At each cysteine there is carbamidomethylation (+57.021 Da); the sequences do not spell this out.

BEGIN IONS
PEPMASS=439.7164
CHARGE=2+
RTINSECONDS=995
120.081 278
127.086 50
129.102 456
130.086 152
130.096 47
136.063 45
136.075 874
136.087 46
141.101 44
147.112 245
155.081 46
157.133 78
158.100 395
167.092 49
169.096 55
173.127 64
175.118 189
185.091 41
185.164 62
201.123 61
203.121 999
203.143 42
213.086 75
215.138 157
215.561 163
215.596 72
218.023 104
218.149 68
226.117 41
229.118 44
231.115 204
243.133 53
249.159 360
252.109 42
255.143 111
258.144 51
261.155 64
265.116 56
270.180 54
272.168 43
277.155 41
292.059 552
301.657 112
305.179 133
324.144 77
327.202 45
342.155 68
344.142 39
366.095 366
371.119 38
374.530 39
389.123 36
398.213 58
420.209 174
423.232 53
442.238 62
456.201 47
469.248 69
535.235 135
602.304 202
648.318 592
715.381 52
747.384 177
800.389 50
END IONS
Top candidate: MVLDDSAK
Confidence: 99%
Modified residues: none | Formula: C36H63N9O14S | Monoisotopic mass: 877.4215 Da | Precursor mass error: -3.7 ppm | Backbone bonds with an ion: 7 of 7 | From protein: Sarcoplasmic/endoplasmic reticulum calcium ATPase 1 (Atp2a1, Q8R429) | Location: 576-583 | Taxon: Mus musculus | Order not fixed by the main ion series: none
Peaks accounted for:
- 203.121: a2
- 648.318: y6
- 129.102: y1-H2O
- 147.112: y1
- 231.115: b2
- 747.384: y7
- 420.209: y4
- 130.086: y1-NH3
- 535.235: y5
- 305.179: y3
- 218.149: y2
- 201.123: y2-NH3
- 344.142: internal-LDD

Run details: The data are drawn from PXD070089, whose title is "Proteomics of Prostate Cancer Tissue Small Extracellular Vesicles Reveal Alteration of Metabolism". The sample was obtained from Mus musculus. Recorded for this sample: material: prostate tissue small extracellular vesicles; extract: ultracentrifugation with iodixanol density cushion. The peptides result from digestion with trypsin. Fragmentation was carried out by HCD, with Q Exactive HF as the instrument.